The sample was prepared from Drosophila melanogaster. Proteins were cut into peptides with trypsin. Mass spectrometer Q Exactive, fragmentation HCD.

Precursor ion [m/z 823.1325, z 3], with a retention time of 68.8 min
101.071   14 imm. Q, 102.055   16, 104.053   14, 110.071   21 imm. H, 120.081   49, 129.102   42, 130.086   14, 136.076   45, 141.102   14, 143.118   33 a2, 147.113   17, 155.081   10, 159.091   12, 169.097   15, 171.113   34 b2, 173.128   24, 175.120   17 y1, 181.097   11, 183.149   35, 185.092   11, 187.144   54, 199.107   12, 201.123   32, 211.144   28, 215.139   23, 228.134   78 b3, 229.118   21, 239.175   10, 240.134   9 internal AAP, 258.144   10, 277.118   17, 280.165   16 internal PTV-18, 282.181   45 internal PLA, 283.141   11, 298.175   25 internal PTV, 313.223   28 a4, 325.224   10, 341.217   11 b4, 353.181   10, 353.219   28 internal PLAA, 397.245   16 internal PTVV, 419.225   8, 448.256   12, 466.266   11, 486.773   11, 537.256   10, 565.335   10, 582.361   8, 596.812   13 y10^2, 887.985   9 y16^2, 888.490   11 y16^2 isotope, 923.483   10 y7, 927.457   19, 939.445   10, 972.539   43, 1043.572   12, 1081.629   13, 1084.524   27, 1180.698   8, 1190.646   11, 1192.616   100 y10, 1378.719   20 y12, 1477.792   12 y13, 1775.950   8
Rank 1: GLGLPLAAPTVVSVPTAVQQQQHR
ID confidence: probable
Mods: none
Chemical formula: C109H183N33O32
Theoretical neutral mass: 2466.3707 Da
Precursor error: +2.0 ppm
Backbone bonds with an ion: 9 of 23
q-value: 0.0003
From protein: UpSET, isoform A (upSET, Q9VUB5)
Protein positions: 2640-2663
Species: Drosophila melanogaster